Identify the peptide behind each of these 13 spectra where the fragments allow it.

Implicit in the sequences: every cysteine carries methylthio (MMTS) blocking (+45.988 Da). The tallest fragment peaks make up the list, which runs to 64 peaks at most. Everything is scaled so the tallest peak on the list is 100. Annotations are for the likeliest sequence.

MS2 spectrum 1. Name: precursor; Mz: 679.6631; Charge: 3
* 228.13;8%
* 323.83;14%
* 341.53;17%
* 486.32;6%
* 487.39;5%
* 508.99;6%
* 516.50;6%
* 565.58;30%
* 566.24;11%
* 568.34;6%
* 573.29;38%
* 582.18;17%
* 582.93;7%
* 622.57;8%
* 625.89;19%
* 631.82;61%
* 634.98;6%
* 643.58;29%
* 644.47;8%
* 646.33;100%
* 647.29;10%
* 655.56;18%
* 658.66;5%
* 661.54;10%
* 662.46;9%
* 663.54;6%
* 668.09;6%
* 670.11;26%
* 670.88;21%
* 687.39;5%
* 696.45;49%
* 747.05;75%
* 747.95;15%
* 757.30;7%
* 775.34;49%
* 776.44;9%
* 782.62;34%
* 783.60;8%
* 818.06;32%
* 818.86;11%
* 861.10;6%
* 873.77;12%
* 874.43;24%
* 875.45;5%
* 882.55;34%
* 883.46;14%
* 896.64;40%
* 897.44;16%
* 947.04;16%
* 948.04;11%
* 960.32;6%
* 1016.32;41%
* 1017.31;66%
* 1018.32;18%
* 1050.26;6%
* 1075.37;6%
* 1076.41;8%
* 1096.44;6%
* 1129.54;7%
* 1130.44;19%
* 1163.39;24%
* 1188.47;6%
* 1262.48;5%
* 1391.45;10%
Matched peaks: y6 at 646.33; y6++ at 323.83; y7 at 775.34; y8 at 874.43; b5 at 486.32; b11 at 1163.39; b11++ at 582.18; b12 at 1262.48; b12++ at 631.82; b13++ at 696.45; y7-H2O at 757.30; b11-H2O++ at 573.29; b13-H2O++ at 687.39; y6 M+1 at 647.29
Top candidate: DGDVVKGEYSLVEPDGTTR - very likely, 90%

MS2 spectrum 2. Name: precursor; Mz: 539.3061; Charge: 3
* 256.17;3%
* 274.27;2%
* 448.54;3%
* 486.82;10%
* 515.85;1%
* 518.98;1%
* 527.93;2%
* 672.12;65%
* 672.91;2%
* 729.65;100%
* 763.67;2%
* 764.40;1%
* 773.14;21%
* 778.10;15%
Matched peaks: y11++ at 672.12; y11+++ at 448.54; y12++ at 729.65; y12+++ at 486.82; y13++ at 773.14; b3-H2O at 256.17
Top candidate: ASDPIQQLFLDKLK - very likely, 90%

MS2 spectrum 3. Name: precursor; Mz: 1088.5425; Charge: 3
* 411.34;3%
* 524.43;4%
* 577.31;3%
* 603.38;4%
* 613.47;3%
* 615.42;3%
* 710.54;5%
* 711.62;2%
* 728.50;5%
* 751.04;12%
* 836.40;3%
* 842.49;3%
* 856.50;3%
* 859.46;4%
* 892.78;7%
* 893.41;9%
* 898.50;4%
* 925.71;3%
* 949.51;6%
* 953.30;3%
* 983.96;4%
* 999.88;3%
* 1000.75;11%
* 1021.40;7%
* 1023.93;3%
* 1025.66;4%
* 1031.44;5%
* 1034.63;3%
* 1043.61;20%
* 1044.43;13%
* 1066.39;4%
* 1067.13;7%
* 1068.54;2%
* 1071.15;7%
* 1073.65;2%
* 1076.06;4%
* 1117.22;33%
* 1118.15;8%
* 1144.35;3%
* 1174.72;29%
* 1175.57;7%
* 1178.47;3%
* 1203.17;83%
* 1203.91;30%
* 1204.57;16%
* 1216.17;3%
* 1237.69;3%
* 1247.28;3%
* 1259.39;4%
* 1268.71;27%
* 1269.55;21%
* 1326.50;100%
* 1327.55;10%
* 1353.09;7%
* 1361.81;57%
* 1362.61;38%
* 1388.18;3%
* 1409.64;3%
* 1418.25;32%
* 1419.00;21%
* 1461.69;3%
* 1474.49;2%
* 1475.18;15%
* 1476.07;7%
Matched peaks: y5 at 603.38; y12++ at 751.04; y15++ at 893.41; y16++ at 949.51; y18++ at 1043.61; y19++ at 1117.22; y20++ at 1174.72; y21++ at 1203.17; y22++ at 1268.71; y23++ at 1326.50; y24++ at 1361.81; y25++ at 1418.25; y26++ at 1475.18; b6 at 613.47; b7 at 728.50; b8 at 859.46; b10 at 1031.44; b11 at 1178.47; b4-H2O at 411.34; b5-H2O at 524.43; b9-H2O at 898.50
Top candidate: TTILLADMGDFSTINAVYSENFKEPYPAR - very likely, 90%

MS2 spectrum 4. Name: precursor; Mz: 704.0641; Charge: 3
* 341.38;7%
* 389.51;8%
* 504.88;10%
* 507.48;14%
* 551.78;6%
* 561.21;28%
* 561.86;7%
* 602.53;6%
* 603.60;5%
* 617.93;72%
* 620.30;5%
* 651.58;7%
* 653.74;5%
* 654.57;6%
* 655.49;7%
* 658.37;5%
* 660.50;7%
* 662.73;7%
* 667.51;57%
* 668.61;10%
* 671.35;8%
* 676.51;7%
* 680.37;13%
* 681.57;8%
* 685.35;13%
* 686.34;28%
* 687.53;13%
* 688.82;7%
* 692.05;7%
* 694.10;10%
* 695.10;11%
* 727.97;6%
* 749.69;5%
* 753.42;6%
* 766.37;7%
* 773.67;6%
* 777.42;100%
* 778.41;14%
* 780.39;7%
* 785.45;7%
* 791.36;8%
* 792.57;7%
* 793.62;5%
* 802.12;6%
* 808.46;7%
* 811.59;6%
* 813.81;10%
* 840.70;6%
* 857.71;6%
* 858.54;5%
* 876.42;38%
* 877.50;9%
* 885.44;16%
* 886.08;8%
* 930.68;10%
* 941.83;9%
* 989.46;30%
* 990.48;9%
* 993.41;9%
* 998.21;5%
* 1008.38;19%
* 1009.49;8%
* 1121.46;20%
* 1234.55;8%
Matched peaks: y7 at 777.42; y8 at 876.42; y9 at 989.46; y10++ at 551.78; y16++ at 885.44; y17++ at 941.83; b7 at 808.46; b9 at 1008.38; b9++ at 504.88; b10 at 1121.46; b10++ at 561.21; b11 at 1234.55; b11++ at 617.93; b12++ at 667.51; b7-NH3 at 791.36; b12-H2O++ at 658.37; y6 or b6 at 680.37; y7 M+1 at 778.41; y8 M+1 at 877.50; y9 M+1 at 990.48; b9 M+1 at 1009.49
Top candidate: VQIPELQAEIIVPDLTGFK - very likely, 90%

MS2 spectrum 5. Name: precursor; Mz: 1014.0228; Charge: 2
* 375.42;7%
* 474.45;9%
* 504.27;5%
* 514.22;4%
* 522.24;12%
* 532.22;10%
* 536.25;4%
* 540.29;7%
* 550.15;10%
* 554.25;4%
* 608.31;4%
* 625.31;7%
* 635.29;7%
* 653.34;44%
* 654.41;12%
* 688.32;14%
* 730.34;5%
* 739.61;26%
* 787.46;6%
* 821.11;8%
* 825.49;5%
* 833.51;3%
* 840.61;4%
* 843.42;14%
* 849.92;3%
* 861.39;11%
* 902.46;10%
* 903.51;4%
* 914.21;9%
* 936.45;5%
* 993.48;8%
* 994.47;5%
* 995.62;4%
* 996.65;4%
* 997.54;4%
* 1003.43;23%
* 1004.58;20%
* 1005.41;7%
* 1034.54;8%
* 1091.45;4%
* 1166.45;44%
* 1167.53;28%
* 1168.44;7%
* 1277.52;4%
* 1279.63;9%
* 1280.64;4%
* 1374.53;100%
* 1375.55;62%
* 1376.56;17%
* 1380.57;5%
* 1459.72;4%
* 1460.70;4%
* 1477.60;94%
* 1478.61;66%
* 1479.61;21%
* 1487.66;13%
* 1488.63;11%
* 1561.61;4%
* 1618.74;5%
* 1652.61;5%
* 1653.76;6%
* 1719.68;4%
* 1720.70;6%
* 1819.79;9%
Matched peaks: y8 at 936.45; y9 at 993.48; y13 at 1277.52; y14 at 1374.53; y14++ at 688.32; y15 at 1487.66; y17 at 1719.68; b5 at 540.29; b6 at 653.34; b11 at 1034.54; b12 at 1091.45; b16 at 1561.61; b5-H2O at 522.24; b6-H2O at 635.29; a6 at 625.31; b6 M+1 at 654.41; y9 M+1 at 994.47; y14 M+1 at 1375.55; y15 M+1 at 1488.63
Top candidate: HAVTMLPGGGIGPELMGYVK - very likely, 90% / SLEGYPTLYTDVDVVTVR - long shot, 5%
More than one peptide fits the precursor and some of the fragments.

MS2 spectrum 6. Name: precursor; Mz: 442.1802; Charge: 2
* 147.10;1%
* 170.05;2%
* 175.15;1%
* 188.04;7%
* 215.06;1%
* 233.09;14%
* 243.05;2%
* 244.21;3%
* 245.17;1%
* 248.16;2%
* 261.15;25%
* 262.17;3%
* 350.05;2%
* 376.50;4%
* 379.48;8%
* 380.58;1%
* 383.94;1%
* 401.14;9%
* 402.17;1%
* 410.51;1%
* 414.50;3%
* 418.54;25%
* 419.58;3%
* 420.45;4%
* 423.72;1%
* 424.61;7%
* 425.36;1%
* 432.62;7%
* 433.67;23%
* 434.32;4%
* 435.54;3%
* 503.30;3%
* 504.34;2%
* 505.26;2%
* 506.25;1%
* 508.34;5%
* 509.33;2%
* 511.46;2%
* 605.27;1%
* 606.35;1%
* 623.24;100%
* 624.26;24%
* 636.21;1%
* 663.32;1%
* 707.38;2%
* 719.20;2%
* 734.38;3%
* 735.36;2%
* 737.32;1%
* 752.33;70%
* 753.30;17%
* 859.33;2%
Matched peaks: y2 at 248.16; y3 at 379.48; y4 at 508.34; y5 at 623.24; y6 at 752.33; b2 at 261.15; b4 at 505.26; y6-H2O at 734.38; b2-H2O at 243.05; a2 at 233.09; y3 M+1 at 380.58; y4 M+1 at 509.33; y5 M+1 at 624.26; y6 M+1 at 753.30
Top candidate: MEDEMTK - near certain, 99%

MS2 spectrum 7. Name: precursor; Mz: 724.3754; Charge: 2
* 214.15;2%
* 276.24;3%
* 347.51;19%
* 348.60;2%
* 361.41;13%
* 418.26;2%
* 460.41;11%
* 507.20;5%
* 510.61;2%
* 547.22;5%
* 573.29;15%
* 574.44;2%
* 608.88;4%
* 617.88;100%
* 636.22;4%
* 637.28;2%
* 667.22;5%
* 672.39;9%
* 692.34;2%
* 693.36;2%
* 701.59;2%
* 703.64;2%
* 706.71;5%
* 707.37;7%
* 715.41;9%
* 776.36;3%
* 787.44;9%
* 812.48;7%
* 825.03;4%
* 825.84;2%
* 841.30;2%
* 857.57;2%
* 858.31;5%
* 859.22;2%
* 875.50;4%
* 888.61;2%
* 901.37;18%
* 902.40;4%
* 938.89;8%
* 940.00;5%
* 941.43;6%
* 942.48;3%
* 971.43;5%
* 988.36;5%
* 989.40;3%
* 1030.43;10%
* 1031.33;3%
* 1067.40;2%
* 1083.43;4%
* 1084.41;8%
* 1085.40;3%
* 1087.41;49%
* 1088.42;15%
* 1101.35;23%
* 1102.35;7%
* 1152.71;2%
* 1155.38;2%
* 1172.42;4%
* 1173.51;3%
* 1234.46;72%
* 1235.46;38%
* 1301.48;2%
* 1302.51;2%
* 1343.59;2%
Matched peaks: y2 at 276.24; y4 at 460.41; y5 at 573.29; y6 at 672.39; y7 at 787.44; y8 at 901.37; y9 at 1030.43; y10 at 1087.41; y11 at 1234.46; y11++ at 617.88; y12++ at 667.22; b2 at 214.15; b3 at 361.41; b5 at 547.22; b7 at 776.36; b8 at 875.50; b9 at 988.36; b10 at 1101.35; b11 at 1172.42; b8-NH3 at 858.31; b9-NH3 at 971.43; b10-H2O at 1083.43; b10-NH3 at 1084.41; p-H2O++ at 715.41; y5 M+1 at 574.44; b8-NH3 M+1 at 859.22; y8 M+1 at 902.40; b9 M+1 at 989.40; y9 M+1 at 1031.33; b10-NH3 M+1 at 1085.40; y10 M+1 at 1088.42; b10 M+1 at 1102.35; b11 M+1 at 1173.51; y11 M+1 at 1235.46
Top candidate: NVFGENDVLIAEK - near certain, 99%

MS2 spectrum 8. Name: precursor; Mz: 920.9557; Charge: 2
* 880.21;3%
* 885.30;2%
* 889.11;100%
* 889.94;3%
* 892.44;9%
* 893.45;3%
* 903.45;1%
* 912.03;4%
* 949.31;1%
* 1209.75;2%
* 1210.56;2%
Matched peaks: y7 at 892.44; p-H2O++ at 912.03; y7 M+1 at 893.45
Top candidate: LISM[+15.9949]QMGGDLGEVYRR - long shot, 30% / LISMQM[+15.9949]GGDLGEVYRR - long shot, 25%
The site of the modification is ambiguous.

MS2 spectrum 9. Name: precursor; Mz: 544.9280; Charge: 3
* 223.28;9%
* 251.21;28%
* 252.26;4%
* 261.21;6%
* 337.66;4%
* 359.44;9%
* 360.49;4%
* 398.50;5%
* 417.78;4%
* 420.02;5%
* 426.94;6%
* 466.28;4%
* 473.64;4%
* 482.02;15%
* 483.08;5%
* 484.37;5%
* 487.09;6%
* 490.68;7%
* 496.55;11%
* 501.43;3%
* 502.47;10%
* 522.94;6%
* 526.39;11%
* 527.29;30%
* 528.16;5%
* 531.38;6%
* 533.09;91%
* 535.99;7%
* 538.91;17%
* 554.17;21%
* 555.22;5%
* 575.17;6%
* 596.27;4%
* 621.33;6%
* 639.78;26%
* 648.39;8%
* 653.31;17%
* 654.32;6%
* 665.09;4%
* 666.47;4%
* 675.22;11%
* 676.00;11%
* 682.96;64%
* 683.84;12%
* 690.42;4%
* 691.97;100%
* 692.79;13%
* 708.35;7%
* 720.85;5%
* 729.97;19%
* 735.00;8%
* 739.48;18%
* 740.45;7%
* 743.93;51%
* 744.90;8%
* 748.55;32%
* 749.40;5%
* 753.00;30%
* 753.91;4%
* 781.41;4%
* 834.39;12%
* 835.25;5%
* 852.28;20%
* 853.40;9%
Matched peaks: y5 at 621.33; y6 at 708.35; y8 at 852.28; y12++ at 648.39; y13++ at 691.97; y14++ at 748.55; b2 at 251.21; b5 at 554.17; b6 at 653.31; b7 at 781.41; b13++ at 675.22; b14++ at 743.93; b14+++ at 496.55; y4-H2O at 466.28; y13-H2O++ at 682.96; y14-H2O++ at 739.48; b14-H2O++ at 735.00; p-H2O+++ at 538.91; b5 M+1 at 555.22; b6 M+1 at 654.32; y8 M+1 at 853.40
Top candidate: HLSSEVQGSSHEAHK - near certain, 99%

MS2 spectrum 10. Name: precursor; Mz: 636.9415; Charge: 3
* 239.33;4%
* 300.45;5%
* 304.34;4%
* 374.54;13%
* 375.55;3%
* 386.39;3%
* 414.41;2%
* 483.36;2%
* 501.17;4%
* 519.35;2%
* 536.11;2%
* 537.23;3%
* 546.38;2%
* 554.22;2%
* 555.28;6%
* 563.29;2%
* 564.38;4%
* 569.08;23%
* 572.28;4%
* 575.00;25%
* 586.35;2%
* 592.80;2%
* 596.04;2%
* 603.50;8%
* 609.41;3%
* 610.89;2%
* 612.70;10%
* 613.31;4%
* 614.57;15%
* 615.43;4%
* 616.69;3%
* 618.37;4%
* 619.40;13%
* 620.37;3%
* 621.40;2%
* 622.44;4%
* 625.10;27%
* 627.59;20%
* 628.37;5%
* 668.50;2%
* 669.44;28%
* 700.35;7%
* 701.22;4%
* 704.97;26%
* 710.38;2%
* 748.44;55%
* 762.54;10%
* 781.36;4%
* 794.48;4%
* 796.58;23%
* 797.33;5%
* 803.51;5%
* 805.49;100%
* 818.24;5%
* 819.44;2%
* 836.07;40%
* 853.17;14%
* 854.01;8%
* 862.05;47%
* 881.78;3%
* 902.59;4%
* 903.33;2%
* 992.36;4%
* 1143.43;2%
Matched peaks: y2 at 304.34; y9++ at 612.70; y10++ at 669.44; y11++ at 704.97; y12++ at 748.44; y13++ at 805.49; y14++ at 862.05; b5 at 501.17; b6 at 572.28; b14++ at 803.51; y13-H2O++ at 796.58; y14-H2O++ at 853.17; y14-H2O+++ at 569.08; b6-H2O at 554.22; y14+++ or y4 at 575.00
Top candidate: DALNSALDEEM[+15.9949]ERDER - very likely, 90%

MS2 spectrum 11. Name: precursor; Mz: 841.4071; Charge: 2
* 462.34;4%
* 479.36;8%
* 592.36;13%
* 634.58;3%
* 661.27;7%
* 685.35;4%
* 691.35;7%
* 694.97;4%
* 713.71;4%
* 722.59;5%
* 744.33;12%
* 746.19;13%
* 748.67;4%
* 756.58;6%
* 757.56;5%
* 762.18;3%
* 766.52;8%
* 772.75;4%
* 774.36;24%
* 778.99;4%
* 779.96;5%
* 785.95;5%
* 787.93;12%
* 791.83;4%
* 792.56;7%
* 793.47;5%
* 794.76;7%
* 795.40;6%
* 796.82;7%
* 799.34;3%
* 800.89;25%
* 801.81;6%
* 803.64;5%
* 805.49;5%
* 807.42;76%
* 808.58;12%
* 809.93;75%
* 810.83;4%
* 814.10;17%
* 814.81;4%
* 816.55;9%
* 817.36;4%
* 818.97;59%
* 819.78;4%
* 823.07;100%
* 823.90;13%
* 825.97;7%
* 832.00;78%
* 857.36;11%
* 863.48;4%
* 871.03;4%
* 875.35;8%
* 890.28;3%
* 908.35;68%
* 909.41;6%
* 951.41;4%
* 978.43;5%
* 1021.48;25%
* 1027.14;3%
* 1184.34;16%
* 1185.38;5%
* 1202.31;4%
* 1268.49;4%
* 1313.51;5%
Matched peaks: y4 at 462.34; y7 at 807.42; y8 at 908.35; y9 at 1021.48; y11 at 1313.51; y13++ at 785.95; b5 at 661.27; b6 at 774.36; b7 at 875.35; b7-H2O at 857.36; p-H2O++ at 832.00; y7 M+1 at 808.58; y8 M+1 at 909.41
Top candidate: [-17.0265]-QKEEYITPFTTGER - near certain, 99%

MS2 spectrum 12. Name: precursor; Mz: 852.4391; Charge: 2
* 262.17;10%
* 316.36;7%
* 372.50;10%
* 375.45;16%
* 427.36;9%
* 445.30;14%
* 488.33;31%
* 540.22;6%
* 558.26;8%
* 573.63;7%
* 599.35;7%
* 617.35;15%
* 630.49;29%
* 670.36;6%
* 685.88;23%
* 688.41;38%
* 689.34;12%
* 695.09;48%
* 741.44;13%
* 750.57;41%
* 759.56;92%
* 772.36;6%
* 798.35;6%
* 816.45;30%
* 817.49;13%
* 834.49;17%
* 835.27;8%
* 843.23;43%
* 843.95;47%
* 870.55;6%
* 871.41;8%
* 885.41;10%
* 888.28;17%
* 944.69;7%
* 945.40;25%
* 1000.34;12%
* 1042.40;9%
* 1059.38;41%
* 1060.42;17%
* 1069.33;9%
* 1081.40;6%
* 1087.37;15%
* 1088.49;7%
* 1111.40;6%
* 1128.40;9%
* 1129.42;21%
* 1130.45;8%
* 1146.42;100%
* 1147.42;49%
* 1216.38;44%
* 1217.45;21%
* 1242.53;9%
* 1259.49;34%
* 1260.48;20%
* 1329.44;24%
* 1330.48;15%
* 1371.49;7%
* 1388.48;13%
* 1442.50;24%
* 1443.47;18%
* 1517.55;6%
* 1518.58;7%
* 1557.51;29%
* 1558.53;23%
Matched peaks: y2 at 262.17; y4 at 488.33; y5 at 617.35; y6 at 688.41; y7 at 816.45; y8 at 945.40; y9 at 1059.38; y10 at 1146.42; y10++ at 573.63; y11 at 1259.49; y11++ at 630.49; y12 at 1388.48; y12++ at 695.09; y13 at 1517.55; y13++ at 759.56; b5 at 558.26; b8 at 888.28; b10 at 1087.37; b11 at 1216.38; b12 at 1329.44; b13 at 1442.50; b14 at 1557.51; y5-H2O at 599.35; y6-H2O at 670.36; y7-H2O at 798.35; y9-NH3 at 1042.40; y10-H2O at 1128.40; y10-NH3 at 1129.42; y11-NH3 at 1242.53; y12-NH3 at 1371.49; y12-H2O++ at 685.88; b5-H2O at 540.22; b10-H2O at 1069.33; p-H2O++ at 843.23; y6 M+1 at 689.34; y7 M+1 at 817.49; y9 M+1 at 1060.42; b10 M+1 at 1088.49; y10-NH3 M+1 at 1130.45; y10 M+1 at 1147.42; b11 M+1 at 1217.45; y11 M+1 at 1260.48; b12 M+1 at 1330.48; b13 M+1 at 1443.47; y13 M+1 at 1518.58; b14 M+1 at 1558.53
Top candidate: SVEELSNEKAELLDK - near certain, 99%

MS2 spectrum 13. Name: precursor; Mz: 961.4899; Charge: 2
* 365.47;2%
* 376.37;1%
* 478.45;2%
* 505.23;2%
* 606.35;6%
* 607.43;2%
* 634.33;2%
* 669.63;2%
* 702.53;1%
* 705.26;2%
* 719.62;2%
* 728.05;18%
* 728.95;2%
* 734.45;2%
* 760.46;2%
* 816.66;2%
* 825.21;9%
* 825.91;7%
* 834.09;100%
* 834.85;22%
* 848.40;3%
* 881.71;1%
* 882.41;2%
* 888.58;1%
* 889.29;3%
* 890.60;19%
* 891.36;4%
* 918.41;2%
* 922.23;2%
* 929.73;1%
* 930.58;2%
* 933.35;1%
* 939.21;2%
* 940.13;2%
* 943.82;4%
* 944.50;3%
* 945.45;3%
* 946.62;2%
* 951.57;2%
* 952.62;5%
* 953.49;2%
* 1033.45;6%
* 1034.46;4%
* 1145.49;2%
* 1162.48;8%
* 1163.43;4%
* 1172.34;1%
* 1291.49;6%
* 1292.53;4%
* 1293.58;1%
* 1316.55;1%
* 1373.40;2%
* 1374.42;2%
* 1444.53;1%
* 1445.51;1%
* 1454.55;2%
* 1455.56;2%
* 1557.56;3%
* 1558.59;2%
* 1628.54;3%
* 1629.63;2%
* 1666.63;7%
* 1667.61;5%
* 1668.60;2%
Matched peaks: y6 at 606.35; y8 at 848.40; y10 at 1033.45; y11 at 1162.48; y12 at 1291.49; y13++ at 728.05; y15 at 1666.63; y15++ at 834.09; y16++ at 890.60; b8 at 889.29; b14 at 1444.53; b15 at 1557.56; b16 at 1628.54; y9-H2O at 944.50; y9-NH3 at 945.45; y15-H2O++ or y15-NH3++ at 825.21; y6 M+1 at 607.43; y9-NH3 M+1 at 946.62; y10 M+1 at 1034.46; y11 M+1 at 1163.43; y12 M+1 at 1292.53; b14 M+1 at 1445.51; b15 M+1 at 1558.59; b16 M+1 at 1629.63; y15 M+1 at 1667.61
Top candidate: AALPDYEEANNKGALAFK - near certain, 99%

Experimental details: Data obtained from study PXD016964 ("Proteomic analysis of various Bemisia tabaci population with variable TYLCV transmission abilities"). The sample was taken from Bemisia tabaci. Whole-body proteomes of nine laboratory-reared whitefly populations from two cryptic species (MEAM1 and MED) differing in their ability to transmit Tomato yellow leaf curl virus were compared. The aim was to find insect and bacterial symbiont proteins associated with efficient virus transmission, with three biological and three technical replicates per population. Sample conditions: material: whole adult insects; medium: cotton seedlings. Enzyme used for proteolysis: trypsin. Acquisition was done on LTQ Orbitrap Velos. Expect fragment mass errors of up to 0.5 m/z.